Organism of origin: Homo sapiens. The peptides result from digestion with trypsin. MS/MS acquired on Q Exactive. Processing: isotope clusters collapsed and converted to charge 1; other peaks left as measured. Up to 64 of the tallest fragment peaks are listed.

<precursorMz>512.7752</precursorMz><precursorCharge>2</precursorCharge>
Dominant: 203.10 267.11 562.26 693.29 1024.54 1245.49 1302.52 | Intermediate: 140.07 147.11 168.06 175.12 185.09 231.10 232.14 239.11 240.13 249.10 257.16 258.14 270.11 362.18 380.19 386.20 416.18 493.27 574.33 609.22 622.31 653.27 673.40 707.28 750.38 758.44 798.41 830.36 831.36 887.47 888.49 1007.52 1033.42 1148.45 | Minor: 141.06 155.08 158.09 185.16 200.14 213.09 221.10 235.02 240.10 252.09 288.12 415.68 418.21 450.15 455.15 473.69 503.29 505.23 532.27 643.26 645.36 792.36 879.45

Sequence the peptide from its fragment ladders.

The precursor has m/z 512.7752 and charge 2+, which gives a neutral mass of 1023.536 Da.

y-ion ladder, read starting at the C-terminus, from H2O plus a proton (19.018):
y1 147.11: +128.09 = K
y(n) 532.27: +385.16 = a stretch that the mass alone does not identify
y(n) 645.36: +113.09 = L/I
y(n) 758.44: +113.08 = L/I
y(n) 887.47: +129.03 = E
Remainder from the last y ion to MH+: 137.07 = H

b ions: N-terminus first, starting mass one proton (1.007):
b2 267.11: +266.10 = a gap that fits E + H (order open)
b3 380.19: +113.08 = L/I
b4 493.27: +113.08 = L/I
b5 622.31: +129.04 = E
b6 750.38: +128.07 = Q
The gap from the last b ion to the whole peptide (MH+, less water) is 256.15, which corresponds to a gap that fits K + Q (order open)

The complement of y 147.11 lies 128.06 from b 750.38: Q

Record: peptide HELLEQQK, matched; mass 1023.535 Da, calculated. Caveat: nothing in these steps tells L from I.

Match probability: 0.99
Labelled peaks: 147.11 y1 | 532.27 y4 | 645.36 y5 | 758.44 y6 | 887.47 y7 | 267.11 b2 | 380.19 b3 | 493.27 b4 | 622.31 b5 | 750.38 b6 | 257.16 y2-H2O | 258.14 y2-NH3 | 386.20 y3-NH3 | 249.10 b2-H2O | 362.18 b3-H2O | 239.11 a2 | 1024.54 prec